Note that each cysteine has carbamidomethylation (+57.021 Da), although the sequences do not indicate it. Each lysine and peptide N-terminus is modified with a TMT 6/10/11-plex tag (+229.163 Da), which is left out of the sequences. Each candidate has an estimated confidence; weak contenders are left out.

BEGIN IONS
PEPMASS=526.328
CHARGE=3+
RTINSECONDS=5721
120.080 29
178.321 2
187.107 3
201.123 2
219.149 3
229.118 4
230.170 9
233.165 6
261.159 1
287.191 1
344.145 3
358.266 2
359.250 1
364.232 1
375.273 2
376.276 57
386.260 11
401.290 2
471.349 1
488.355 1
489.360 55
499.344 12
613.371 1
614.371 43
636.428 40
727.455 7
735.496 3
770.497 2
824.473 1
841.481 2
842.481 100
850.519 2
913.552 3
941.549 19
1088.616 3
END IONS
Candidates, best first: {"GVIDLDVFLK": 0.99}
Modified residues: only the fixed ones | Formula: C69[13C]8H127N13[15N]2O19 | Calculated mass: 1575.9642 Da | Matched intensity: 96% | Cleavages seen: 9 of 9 | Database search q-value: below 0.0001 | Protein: Tumor susceptibility gene 101 protein (TSG101, Q99816) | Organism: Homo sapiens | Precursor neutral mass: 1575.962 Da | Stretches of unproven order: none
Peak labels: y1 +K 376.276 | y2 +L 489.360 | y3 +F 636.428 | y4 +V 735.496 | y5 +D 850.519 | b1 +G 287.191 | b2 +V 386.260 | b3 +I 499.344 | b4 +D 614.371 | b5 +L 727.455 | b6 +D 842.481 | b7 +V 941.549 | b8 +F 1088.616 | y1-17 359.250 | b6-18 824.473 | a2 358.266 | a3 471.349 | a7 913.552 | internal ID-28 201.123 | internal ID 229.118 | internal FL-28 233.165 | internal FL 261.159 | internal DLD 344.145 | imm(F) 120.080 | intact tag 230.170

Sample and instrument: Origin (species): Homo sapiens. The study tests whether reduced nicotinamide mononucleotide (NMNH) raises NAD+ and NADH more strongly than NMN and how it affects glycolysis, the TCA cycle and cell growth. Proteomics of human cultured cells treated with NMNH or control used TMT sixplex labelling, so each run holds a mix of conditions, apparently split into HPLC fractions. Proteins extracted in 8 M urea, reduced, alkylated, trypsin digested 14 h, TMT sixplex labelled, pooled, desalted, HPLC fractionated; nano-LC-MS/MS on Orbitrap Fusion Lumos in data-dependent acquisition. Conditions of this sample: material: cultured cells. The digesting enzyme was trypsin. Recorded with HCD fragmentation (instrument: Orbitrap Fusion Lumos).